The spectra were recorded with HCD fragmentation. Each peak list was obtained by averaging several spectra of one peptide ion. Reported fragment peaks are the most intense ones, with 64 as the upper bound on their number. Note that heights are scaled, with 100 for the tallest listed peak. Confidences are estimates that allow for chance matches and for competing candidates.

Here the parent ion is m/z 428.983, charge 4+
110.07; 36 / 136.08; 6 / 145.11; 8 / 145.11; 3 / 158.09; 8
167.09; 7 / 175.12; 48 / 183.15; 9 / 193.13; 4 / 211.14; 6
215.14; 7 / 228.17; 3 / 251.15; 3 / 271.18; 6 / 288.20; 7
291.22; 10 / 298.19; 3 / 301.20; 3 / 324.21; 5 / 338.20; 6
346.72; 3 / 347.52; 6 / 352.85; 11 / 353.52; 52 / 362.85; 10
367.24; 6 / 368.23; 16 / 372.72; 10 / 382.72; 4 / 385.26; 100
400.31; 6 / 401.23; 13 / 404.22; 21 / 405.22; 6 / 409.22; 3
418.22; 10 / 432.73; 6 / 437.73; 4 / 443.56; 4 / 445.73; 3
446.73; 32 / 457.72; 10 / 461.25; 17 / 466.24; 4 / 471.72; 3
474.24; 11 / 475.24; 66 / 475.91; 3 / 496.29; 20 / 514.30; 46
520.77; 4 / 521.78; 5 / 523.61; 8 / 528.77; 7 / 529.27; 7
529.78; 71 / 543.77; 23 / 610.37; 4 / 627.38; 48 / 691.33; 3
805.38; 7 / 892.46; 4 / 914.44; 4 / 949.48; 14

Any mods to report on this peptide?
Yes, this peptide carries an iTRAQ 4-plex tag on the N-terminus, an iTRAQ 4-plex tag on K2 and carbamidomethylation on C5.

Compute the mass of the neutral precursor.
The value is 1711.903 Da, the product of (m/z − 1.00728) and 4.

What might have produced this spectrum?
(itraq4)-NK(itraq4)GSC(cam)GGHLEPLR
Match probability: 0.99

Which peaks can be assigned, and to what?
110.07: H immonium, 145.11: tag ion, 158.09: y1-17, 175.12: y1, 183.15: PL-28 internal, 193.13: y3^2, 211.14: PL internal, 251.15: HL internal, 271.18: y2-17, 288.20: y2, 338.20: b4^2, 362.85: b8^3, 367.24: y3-18, 368.23: y3-17, 382.72: y6^2, 385.26: y3, 409.22: b5-18^2, 418.22: b5^2, 437.73: b6-18^2, 443.56: b10^3, 446.73: b6^2, 466.24: b7-18^2, 475.24: b7^2, 475.91: b11^3, 496.29: y4-18, 514.30: y4, 543.77: b8^2, 627.38: y5, 892.46: b6, 949.48: b7

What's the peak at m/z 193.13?
The signal at m/z 193.13 corresponds to y3^2, namely the last 3 residues (PLR), charge 2+.

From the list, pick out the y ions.
y1, y2, y3, y4, y5 and y6.

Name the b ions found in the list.
b4, b5, b6, b7, b8, b10 and b11.